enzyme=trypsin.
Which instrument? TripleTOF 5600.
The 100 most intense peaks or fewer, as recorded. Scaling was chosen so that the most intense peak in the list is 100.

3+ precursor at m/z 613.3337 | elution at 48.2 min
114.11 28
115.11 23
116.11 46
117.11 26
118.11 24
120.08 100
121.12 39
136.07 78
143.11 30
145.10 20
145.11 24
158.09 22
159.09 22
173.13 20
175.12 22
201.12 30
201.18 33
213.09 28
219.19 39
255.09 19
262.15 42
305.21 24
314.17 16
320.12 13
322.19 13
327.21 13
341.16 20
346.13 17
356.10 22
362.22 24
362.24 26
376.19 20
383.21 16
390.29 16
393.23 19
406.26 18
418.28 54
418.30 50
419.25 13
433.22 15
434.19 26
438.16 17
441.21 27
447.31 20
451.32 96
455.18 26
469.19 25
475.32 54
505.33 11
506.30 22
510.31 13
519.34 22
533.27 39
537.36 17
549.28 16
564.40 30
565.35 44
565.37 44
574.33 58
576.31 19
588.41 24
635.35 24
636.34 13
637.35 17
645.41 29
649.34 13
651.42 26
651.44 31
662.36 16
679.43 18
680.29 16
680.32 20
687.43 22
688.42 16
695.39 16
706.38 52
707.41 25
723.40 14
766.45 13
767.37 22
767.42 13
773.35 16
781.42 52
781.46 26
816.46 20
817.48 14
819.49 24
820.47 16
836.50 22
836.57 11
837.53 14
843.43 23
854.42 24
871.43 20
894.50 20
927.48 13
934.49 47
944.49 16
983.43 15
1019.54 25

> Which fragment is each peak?
114.11 [tag reporter], 115.11 [tag reporter], 116.11 [tag reporter], 117.11 [tag reporter], 118.11 [tag reporter], 121.12 [tag reporter], 158.09 [y1-17], 175.12 [y1], 305.21 [tag ion], 322.19 [y2], 376.19 [y3-17], 390.29 [a1], 393.23 [y3], 418.30 [b1], 506.30 [y4], 537.36 [a2], 565.37 [b2], 635.35 [y5], 637.35 [y11(2+)], 706.38 [y6], 819.49 [y7], 934.49 [y8], 1019.54 [b6]

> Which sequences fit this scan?
  (+304.21)-LFPNQDLAELAFR (confidence 99%)

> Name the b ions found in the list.
b1, b2 and b6.